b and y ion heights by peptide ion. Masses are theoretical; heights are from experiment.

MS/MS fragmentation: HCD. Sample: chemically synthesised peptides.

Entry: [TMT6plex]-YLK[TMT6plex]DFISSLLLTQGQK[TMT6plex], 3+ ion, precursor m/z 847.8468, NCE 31
345.2108/3 <y4²⁺>
376.2757/15 <y1>
393.2336/3 <b1>
395.7346/3 <y5²⁺>
432.2914/3 <b3²⁺>
452.2767/3 <y6²⁺>
489.8049/29 <b4²⁺>
504.3343/9 <y2>
561.3558/46 <y3>
563.3391/10 <b5²⁺>
619.8811/18 <b6²⁺>
663.3971/12 <b7²⁺>
689.4144/26 <y4>
706.9131/28 <b8²⁺>
763.4551/60 <b9²⁺>
790.4620/56 <y5>
819.9972/100 <b10²⁺>
876.5392/57 <b11²⁺>
903.5461/35 <y6>
927.0630/21 <b12²⁺>
978.6024/3 <b4>
991.0923/13 <b13²⁺>
1016.6302/16 <y7>
1018.6115/1 <y14²⁺>
1019.6031/9 <b14²⁺>
1075.1534/3 <y15²⁺>
1083.6323/6 <b15²⁺>
1125.6709/1 <b5>
1129.7142/4 <y8>
1216.7462/4 <y9>
1238.7549/3 <b6>
1303.7783/7 <y10>
1416.8623/1 <y11>
1525.9031/3 <b9>
1563.9308/4 <y12>
1638.9871/3 <b10>
1752.0712/1 <b11>

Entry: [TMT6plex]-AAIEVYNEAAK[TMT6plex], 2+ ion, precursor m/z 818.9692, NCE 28
301.2073/50 <b1>
372.2444/100 <b2>
376.2757/100 <y1>
447.3128/50 <y2>
485.3285/100 <b3>
518.3500/100 <y3>
614.3711/100 <b4>
713.4395/100 <b5>
761.4355/50 <y5>
924.4988/100 <y6>
1023.5672/50 <y7>
1152.6099/50 <y8>

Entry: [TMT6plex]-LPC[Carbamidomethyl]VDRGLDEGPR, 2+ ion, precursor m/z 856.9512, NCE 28
329.1932/50 <y3>
343.2543/30 <b1>
458.2358/100 <y4>
685.8277/10 <y12²⁺>
814.4330/30 <b5>
899.4694/20 <y8>
1255.6666/50 <b9>
1384.7092/10 <b10>

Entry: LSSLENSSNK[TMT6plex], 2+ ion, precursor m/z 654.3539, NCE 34
201.1234/29 <b2>
288.1554/22 <b3>
376.2757/36 <y1>
389.7165/3 <y5²⁺>
401.2395/5 <b4>
454.2378/3 <y6²⁺>
490.3187/48 <y2>
510.7798/4 <y7²⁺>
530.2820/7 <b5>
554.2958/3 <y8²⁺>
577.3507/84 <y3>
644.3250/4 <b6>
664.3827/80 <y4>
731.3570/3 <b7>
778.4257/100 <y5>
907.4683/67 <y6>
1020.5523/5 <y7>
1107.5844/5 <y8>

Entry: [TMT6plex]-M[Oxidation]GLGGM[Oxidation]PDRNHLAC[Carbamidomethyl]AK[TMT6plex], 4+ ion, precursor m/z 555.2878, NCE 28
304.1754/23 <y3²⁺>
339.6939/14 <y4²⁺>
376.2757/26 <y1>
396.2360/10 <y5²⁺>
400.2274/5 <y8³⁺>
434.2271/3 <b2>
447.3128/40 <y2>
470.9206/9 <y10³⁺>
476.5622/60 <b11³⁺>
514.2569/65 <b12³⁺>
519.9324/3 <y11³⁺>
537.9360/86 <b13³⁺>
538.9396/17 <y12³⁺>
547.3112/5 <b3>
557.9467/4 <y13³⁺>
591.2795/23 <b14³⁺>
599.8375/2 <y8²⁺>
607.3435/84 <y3>
614.6486/2 <y15³⁺>
614.9586/7 <b15³⁺>
645.8102/10 <b10²⁺>
661.3541/16 <b5>
678.3806/77 <y4>
705.8773/42 <y10²⁺>
714.3397/100 <b11²⁺>
770.8817/11 <b12²⁺>
791.4647/3 <y5>
806.4003/5 <b13²⁺>
808.3895/3 <b6>
1020.4692/2 <b8>

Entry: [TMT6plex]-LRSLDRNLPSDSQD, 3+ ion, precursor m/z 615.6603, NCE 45
134.0448/100 <y1>
250.1813/35 <b2²⁺>
262.1034/12 <y2>
293.6974/12 <b3²⁺>
343.2543/24 <b1>
350.2394/3 <b4²⁺>
407.7528/97 <b5²⁺>
485.8034/35 <b6²⁺>
542.8249/41 <b7²⁺>
599.3669/12 <b8²⁺>
647.8933/6 <b9²⁺>
691.4093/24 <b10²⁺>
748.9228/85 <b11²⁺>
792.4388/12 <b12²⁺>
814.4984/47 <b5>

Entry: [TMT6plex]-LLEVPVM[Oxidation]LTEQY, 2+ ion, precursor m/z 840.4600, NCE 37
182.0812/6 <y1>
310.1397/4 <y2>
343.2543/8 <b1>
456.3383/8 <b2>
585.3809/60 <b3>
684.4493/100 <b4>
781.5021/7 <b5>
880.5705/29 <b6>
1027.6060/11 <b7>
1140.6899/2 <b8>

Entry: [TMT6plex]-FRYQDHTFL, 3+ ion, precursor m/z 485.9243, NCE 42
132.1019/5 <y1>
267.1735/3 <b2²⁺>
279.1703/3 <y2>
348.7052/1 <b3²⁺>
377.2386/2 <b1>
412.7345/7 <b4²⁺>
470.2479/100 <b5²⁺>
533.3397/1 <b2>
538.7774/12 <b6²⁺>
696.4031/2 <b3>
824.4617/1 <b4>
939.4886/3 <b5>

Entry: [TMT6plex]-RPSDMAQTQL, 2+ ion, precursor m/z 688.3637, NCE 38
132.1019/8 <y1>
260.1605/10 <y2>
361.2082/5 <y3>
386.2713/19 <b1>
408.7154/14 <b5²⁺>
444.2340/21 <b6²⁺>
508.2632/100 <b7²⁺>
558.7871/51 <b8²⁺>
622.8164/42 <b9²⁺>
685.3831/34 <b4>
816.4235/11 <b5>
887.4606/25 <b6>
1015.5192/33 <b7>
1116.5669/11 <b8>

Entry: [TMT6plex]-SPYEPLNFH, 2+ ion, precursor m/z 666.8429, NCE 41
156.0768/86 <y1>
303.1452/13 <y2>
317.2022/39 <b1>
414.2550/3 <b2>
417.1881/4 <y3>
530.2722/1 <y4>
577.3184/33 <b3>
627.3250/3 <y5>
706.3609/100 <b4>
803.4137/12 <b5>
916.4977/8 <b6>
1030.5406/9 <b7>

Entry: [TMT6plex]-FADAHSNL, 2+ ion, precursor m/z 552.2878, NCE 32
132.1019/1 <y1>
246.1448/6 <y2>
333.1768/6 <y3>
377.2386/4 <b1>
386.2030/87 <b5²⁺>
429.7190/68 <b6²⁺>
448.2757/4 <b2>
470.2358/7 <y4>
486.7405/48 <b7²⁺>
541.2729/11 <y5>
563.3027/93 <b3>
634.3398/100 <b4>
771.3987/18 <b5>
858.4307/4 <b6>

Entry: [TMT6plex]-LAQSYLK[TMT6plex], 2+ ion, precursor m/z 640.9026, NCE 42
343.2543/100 <b1>
376.2757/85 <y1>
414.2914/61 <b2>
489.3598/38 <y2>
542.3500/44 <b3>
629.3820/38 <b4>
652.4232/18 <y3>
739.4551/21 <y4>
792.4453/19 <b5>
867.5137/8 <y5>
905.5294/6 <b6>
938.5508/14 <y6>

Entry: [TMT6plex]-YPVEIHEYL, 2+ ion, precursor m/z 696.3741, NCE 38
132.1019/3 <y1>
295.1652/3 <y2>
393.2336/33 <b1>
484.7738/31 <b6²⁺>
490.2863/3 <b2>
549.2951/21 <b7²⁺>
561.2667/6 <y4>
589.3547/13 <b3>
630.8267/2 <b8²⁺>
718.3973/100 <b4>
831.4814/78 <b5>
968.5403/2 <b6>

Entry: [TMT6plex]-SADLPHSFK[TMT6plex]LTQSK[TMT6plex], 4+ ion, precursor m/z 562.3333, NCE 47
317.2022/6 <b1>
376.2757/13 <y1>
388.2393/8 <b2>
425.7346/3 <b6²⁺>
463.3078/8 <y2>
469.2507/1 <b7²⁺>
503.2663/100 <b3>
581.8817/2 <y6²⁺>
591.3663/5 <y3>
616.3503/30 <b4>
655.4158/1 <y7²⁺>
692.4140/5 <y4>
698.9318/4 <y8²⁺>
713.4031/2 <b5>
805.4981/3 <y5>